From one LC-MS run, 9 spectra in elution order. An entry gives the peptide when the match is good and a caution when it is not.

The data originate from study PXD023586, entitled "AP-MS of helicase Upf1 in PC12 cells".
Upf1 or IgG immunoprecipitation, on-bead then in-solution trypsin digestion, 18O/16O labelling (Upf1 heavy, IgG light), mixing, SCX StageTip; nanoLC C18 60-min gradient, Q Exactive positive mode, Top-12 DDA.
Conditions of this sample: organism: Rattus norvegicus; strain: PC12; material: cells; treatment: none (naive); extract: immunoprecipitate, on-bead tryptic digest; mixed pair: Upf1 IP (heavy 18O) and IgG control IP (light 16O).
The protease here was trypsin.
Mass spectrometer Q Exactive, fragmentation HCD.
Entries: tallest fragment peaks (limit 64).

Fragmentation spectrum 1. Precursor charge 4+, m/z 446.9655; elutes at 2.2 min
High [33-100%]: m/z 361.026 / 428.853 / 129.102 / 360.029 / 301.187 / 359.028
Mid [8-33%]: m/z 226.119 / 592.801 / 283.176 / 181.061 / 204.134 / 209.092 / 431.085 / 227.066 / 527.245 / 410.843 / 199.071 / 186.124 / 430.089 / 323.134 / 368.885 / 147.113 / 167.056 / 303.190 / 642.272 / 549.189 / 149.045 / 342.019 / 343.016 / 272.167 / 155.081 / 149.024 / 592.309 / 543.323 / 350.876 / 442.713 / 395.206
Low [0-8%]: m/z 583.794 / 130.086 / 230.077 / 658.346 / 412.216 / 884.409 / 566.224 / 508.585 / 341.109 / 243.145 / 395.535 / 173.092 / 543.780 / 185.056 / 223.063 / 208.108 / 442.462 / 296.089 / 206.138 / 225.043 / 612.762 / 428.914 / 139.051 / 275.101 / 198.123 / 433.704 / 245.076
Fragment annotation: 129.10 [y1-H2O+]; 130.09 [y1-NH3+]; 147.11 [y1+]; 186.12 [y2-H2O+]; 204.13 [y2+]; 227.07 [b2-H2O+]; 245.08 [b2+]; 272.17 [y5++]; 283.18 [y3-H2O+]; 301.19 [y3+]; 341.11 [b3-H2O+]; 395.54 [y11+++]; 412.22 [int PGKE]; 433.70 [b8-NH3++]; 442.46 [prec-H2O++++]; 442.71 [prec-NH3++++]; 527.25 [int PGKED]; 543.32 [y5+]; 583.79 [y11-H2O++]; 592.80 [y11++]; 612.76 [b11-H2O++]; 642.27 [int PGKEDD]; 658.35 [y6+]; 884.41 [y8-H2O+]
Likeliest peptide: EDNNKPGKEDDNKPGK
Probability: 0.45
Next best: EDNNKPGKEDDKNPGK - 0.40; something unlisted - 0.15
More than one sequence is compatible with the scan.

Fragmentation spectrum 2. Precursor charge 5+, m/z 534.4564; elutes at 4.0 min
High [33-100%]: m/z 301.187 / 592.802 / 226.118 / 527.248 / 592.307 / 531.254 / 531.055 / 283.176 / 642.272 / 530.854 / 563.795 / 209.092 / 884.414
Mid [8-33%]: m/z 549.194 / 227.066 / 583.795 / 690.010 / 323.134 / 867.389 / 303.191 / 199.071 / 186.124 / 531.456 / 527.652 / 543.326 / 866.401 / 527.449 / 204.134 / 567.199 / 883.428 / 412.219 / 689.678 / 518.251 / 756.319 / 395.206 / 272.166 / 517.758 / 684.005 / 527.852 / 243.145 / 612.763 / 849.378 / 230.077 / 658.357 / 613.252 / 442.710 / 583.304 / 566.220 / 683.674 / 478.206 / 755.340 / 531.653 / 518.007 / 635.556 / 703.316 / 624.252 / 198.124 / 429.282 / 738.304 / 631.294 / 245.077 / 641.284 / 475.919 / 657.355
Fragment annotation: 186.12 [y2-H2O+]; 204.13 [y2+]; 227.07 [b2-H2O+]; 245.08 [b2+]; 272.17 [y5++]; 283.18 [y3-H2O+]; 301.19 [y3+]; 412.22 [int PGKE]; 429.28 [y4+]; 442.71 [b8++]; 527.25 [int PGKED]; 530.85 [prec-H2O^5]; 531.06 [prec-NH3^5]; 531.25 [prec-NH3^5 M+1]; 531.46 [prec-NH3^5 M+2]; 531.65 [prec-NH3^5 M+3]; 543.33 [y5+]; 583.80 [y11-H2O++]; 592.80 [y11++]; 612.76 [b11-H2O++]; 613.25 [b11-NH3++]; 642.27 [int PGKEDN[Deamidated]]; 658.36 [y6+]; 689.68 [y19+++]; 690.01 [y19+++ M+1]; 738.30 [b7-H2O+]; 756.32 [b7+]; 866.40 [b8-H2O+]; 867.39 [b8-NH3+]; 884.41 [b8+]
Likeliest peptide: EDNN[Deamidated]KPGKEDNNKPGKEDN[Deamidated]NKPGK
Probability: 0.15
Next best: EDN[Deamidated]NKPGKEDNNKPGKEDN[Deamidated]NKPGK - 0.15; EDNN[Deamidated]KPGKEDNN[Deamidated]KPGKEDNNKPGK - 0.10; EDN[Deamidated]NKPGKEDNN[Deamidated]KPGKEDNNKPGK - 0.10; something unlisted - 0.50
Localization is not certain.

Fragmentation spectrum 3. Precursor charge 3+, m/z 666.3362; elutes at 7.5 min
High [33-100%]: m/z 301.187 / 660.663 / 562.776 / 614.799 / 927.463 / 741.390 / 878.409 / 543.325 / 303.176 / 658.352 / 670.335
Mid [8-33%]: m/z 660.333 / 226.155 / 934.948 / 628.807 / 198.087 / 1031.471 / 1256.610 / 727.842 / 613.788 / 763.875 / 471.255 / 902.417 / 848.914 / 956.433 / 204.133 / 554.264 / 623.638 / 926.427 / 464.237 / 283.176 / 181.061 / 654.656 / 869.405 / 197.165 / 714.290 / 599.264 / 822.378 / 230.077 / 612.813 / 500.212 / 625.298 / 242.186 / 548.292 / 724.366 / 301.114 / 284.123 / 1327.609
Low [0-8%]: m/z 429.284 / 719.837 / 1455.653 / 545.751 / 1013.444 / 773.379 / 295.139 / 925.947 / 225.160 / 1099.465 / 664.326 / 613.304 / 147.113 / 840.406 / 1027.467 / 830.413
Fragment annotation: 147.11 [y1+]; 204.13 [y2+]; 225.16 [b2-NH3+]; 226.16 [int PK]; 230.08 [int NN[Deamidated]]; 242.19 [b2+]; 283.18 [y3-H2O+]; 301.11 [int NN[Deamidated]A]; 301.19 [y3+]; 429.28 [y4+]; 471.26 [b4+]; 543.33 [y5+]; 548.29 [b10++]; 599.26 [int PKEED]; 612.81 [b11++]; 623.64 [y17+++]; 628.81 [y11++]; 658.35 [y6+]; 660.33 [prec-H2O+++]; 660.66 [prec-NH3+++]; 664.33 [y12++]; 714.29 [int PKEEDN[Deamidated]]; 719.84 [y13-NH3++]; 724.37 [b7-NH3+]; 727.84 [b13++]; 741.39 [b7+]; 763.88 [y14++]; 773.38 [y7+]; 840.41 [b15-NH3++]; 848.91 [b15++]; 869.41 [y16-H2O++]; 878.41 [y16++]; 902.42 [y8+]; 925.95 [b17++]; 934.95 [y17++]; 1013.44 [y9-H2O+]; 1031.47 [y9+]; 1256.61 [y11+]
Likeliest peptide: KLNN[Deamidated]AQAPKEEDN[Deamidated]NKPGK
Probability: 0.80
Next best: KLN[Deamidated]NAQAPKEEDN[Deamidated]NKPGK - 0.20
Localization is not certain.

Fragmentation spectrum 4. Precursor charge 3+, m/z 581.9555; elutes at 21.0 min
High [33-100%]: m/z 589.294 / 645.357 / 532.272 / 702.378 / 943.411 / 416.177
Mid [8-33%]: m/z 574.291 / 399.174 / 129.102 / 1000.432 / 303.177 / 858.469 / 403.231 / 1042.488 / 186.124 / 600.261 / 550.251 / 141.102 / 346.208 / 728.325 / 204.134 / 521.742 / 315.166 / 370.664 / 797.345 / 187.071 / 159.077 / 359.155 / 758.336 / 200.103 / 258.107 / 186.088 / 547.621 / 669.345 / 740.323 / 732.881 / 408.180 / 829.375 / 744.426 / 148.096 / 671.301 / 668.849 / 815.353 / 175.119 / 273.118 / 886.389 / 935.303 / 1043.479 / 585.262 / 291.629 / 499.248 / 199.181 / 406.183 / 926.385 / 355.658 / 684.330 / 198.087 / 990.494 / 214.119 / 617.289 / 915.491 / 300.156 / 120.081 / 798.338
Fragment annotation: 129.10 [y1-H2O+]; 258.11 [int GEA]; 300.16 [int LGE]; 346.21 [y3+]; 359.16 [b3+]; 370.66 [b7-H2O++]; 532.27 [y5+]; 550.25 [b10++]; 645.36 [y6+]; 671.30 [b6+]; 740.32 [b7-H2O+]; 758.34 [b7+]
Likeliest peptide: KDDPSQSNNLLGEAQK
Probability: 0.90

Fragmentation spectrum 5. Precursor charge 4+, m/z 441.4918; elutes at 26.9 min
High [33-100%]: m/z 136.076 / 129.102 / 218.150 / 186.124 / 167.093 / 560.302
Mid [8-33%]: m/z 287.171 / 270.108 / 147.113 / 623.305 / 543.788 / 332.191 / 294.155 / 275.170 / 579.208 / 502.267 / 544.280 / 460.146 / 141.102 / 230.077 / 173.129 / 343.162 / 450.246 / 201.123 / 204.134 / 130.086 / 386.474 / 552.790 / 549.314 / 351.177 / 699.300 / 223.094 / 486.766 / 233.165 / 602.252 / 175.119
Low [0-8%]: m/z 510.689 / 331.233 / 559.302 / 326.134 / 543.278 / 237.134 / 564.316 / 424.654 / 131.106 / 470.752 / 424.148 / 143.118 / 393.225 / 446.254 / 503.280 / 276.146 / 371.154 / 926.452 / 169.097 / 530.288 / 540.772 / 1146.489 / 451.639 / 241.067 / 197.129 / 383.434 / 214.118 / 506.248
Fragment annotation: 129.10 [y1-H2O+]; 130.09 [y1-NH3+]; 147.11 [y1+]; 201.12 [y2-NH3+]; 218.15 [y2+]; 270.11 [int PGD]; 294.16 [int GVH]; 331.23 [y3+]; 343.16 [int NDI]; 371.15 [int PGDT]; 393.23 [int GVHV]; 446.25 [y4+]; 502.27 [b10++]; 543.28 [y5-NH3+]; 543.79 [b11-H2O++]; 544.28 [b11-NH3++]; 552.79 [b11++]; 560.30 [y5+]
Likeliest peptide: NGVHVVKPGDTVNDIAK
Probability: 0.90

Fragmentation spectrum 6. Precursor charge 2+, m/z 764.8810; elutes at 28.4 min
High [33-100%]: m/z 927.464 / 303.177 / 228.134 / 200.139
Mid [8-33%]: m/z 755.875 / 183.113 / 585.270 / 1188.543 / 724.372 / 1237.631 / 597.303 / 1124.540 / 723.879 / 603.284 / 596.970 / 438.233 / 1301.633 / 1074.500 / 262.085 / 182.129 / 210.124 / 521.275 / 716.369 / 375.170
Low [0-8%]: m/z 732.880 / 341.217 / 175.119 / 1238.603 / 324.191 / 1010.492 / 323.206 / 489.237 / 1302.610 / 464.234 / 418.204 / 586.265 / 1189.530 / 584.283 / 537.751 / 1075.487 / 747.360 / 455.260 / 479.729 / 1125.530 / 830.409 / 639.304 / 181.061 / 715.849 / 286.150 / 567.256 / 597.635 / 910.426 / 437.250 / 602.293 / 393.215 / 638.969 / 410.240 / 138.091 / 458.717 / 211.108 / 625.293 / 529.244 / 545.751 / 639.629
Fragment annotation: 175.12 [y1+]; 200.14 [a2+]; 210.12 [b2-H2O+]; 211.11 [b2-NH3+]; 228.13 [b2+]; 262.09 [int NM[Oxidation]]; 286.15 [y2-NH3+]; 303.18 [y2+]; 323.21 [b3-H2O+]; 324.19 [b3-NH3+]; 341.22 [b3+]; 375.17 [int LNM[Oxidation]]; 418.20 [y3+]; 437.25 [b4-H2O+]; 438.23 [b4-NH3+]; 455.26 [b4+]; 464.23 [y8++]; 489.24 [y4+]; 529.24 [y9-NH3++]; 537.75 [y9++]; 584.28 [b5-H2O+]; 585.27 [b5-NH3+]; 602.29 [b5+]; 603.28 [y5+]; 625.29 [int PNLNAD]; 716.37 [y6+]; 732.88 [prec-CH4SO++]; 755.88 [prec-H2O++]; 830.41 [y7+]; 910.43 [y8-NH3+]; 927.46 [y8+]; 1074.50 [y9+]; 1124.54 [y10-CH4SO+]; 1188.54 [y10+]; 1237.63 [y11-CH4SO+]; 1301.63 [y11+]
Likeliest peptide: QVLNM[Oxidation]PNLNADQR
Probability: 0.99

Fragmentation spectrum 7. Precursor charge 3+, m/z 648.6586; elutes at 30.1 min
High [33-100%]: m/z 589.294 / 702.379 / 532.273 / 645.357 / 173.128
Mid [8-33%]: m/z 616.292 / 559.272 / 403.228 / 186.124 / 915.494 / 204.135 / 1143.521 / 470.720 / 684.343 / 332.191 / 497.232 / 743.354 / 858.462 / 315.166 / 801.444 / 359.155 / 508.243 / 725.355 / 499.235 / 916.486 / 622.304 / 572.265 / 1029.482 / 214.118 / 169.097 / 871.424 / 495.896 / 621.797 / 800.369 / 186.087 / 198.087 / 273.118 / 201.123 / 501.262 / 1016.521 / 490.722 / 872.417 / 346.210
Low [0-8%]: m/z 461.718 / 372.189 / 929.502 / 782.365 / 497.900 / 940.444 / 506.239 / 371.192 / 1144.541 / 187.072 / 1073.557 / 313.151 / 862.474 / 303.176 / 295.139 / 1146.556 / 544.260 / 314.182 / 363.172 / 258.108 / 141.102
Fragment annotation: 173.13 [a2+]; 201.12 [b2+]; 258.11 [int GEA]; 295.14 [int PSQ-H2O]; 313.15 [int PSQ]; 314.18 [y6-H2O++]; 346.21 [y3+]; 359.16 [int KDD]; 363.17 [b7-H2O++]; 371.19 [int LGEA]; 372.19 [b7++]; 470.72 [b9-H2O++]; 532.27 [y5+]; 559.27 [b5+]; 645.36 [y6+]; 684.34 [y13-H2O++]; 725.36 [b7-H2O+]; 743.35 [b7+]; 871.42 [b8+]; 872.42 [y16++]; 940.44 [b9-H2O+]; 1073.56 [y10+]
Likeliest peptide: SLKDDPSQSNNLLGEAQK
Probability: 0.85
Next best: something unlisted - 0.15

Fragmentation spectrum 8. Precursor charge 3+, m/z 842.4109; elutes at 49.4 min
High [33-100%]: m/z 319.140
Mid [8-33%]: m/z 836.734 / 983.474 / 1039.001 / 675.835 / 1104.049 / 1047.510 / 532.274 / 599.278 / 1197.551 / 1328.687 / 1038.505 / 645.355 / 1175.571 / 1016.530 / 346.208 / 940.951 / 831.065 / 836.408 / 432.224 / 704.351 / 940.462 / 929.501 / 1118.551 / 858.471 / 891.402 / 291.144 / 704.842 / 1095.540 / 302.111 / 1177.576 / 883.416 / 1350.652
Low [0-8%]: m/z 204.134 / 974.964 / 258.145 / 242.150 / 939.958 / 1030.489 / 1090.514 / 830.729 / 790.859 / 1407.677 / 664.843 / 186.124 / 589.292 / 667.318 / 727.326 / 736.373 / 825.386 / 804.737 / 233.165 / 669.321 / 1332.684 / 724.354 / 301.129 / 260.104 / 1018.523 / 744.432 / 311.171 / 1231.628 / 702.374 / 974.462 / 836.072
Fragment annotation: no ion series assigned
Likeliest peptide: not identified

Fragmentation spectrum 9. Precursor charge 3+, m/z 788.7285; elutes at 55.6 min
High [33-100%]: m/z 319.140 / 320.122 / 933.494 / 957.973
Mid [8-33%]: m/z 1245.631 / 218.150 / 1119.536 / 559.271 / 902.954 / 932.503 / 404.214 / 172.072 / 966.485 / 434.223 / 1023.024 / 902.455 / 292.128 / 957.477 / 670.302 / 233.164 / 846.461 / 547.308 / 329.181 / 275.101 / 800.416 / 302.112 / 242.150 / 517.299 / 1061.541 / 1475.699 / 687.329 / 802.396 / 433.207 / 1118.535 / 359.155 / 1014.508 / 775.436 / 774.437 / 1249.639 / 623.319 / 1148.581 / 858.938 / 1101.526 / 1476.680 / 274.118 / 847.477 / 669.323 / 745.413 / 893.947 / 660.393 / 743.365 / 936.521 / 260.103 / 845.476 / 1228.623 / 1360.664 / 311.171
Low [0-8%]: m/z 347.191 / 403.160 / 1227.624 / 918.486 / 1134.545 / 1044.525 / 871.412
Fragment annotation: 172.07 [b2+]; 218.15 [y2+]; 242.15 [int IQ]; 302.11 [b3-NH3+]; 319.14 [b3+]; 329.18 [y3-H2O+]; 347.19 [y3+]; 359.16 [int KDD]; 434.22 [y4+]; 547.31 [y5+]; 623.32 [y12++]; 660.39 [y6+]; 743.37 [b7-NH3+]; 774.44 [y7+]; 775.44 [y7+ M+1]; 802.40 [y15++]; 845.48 [y8+]; 858.94 [y16++]; 893.95 [y17-NH3++]; 902.46 [y17++]; 902.95 [y17++ M+1]; 932.50 [y9+]; 957.48 [y18-H2O++]; 957.97 [y18-NH3++]; 966.49 [y18++]; 1014.51 [y19-NH3++]; 1023.02 [y19++]; 1044.53 [y10-NH3+]; 1061.54 [y10+]; 1101.53 [b10-NH3+]; 1118.54 [b10+]; 1119.54 [b10+ M+1]; 1148.58 [y11+]; 1227.62 [y12-H2O+]; 1228.62 [y12-NH3+]; 1245.63 [y12+]; 1360.66 [y13+]; 1475.70 [y14+]
Likeliest peptide: NGFIQSLKDDPSQ[Deamidated]SANLLSEAK as its M+1 isotope
Probability: 0.55
Next best: N[Deamidated]GFIQSLKDDPSQ[Deamidated]SANLLSEAK - 0.20; N[Deamidated]GFIQSLKDDPSQSAN[Deamidated]LLSEAK - 0.05; something unlisted - 0.20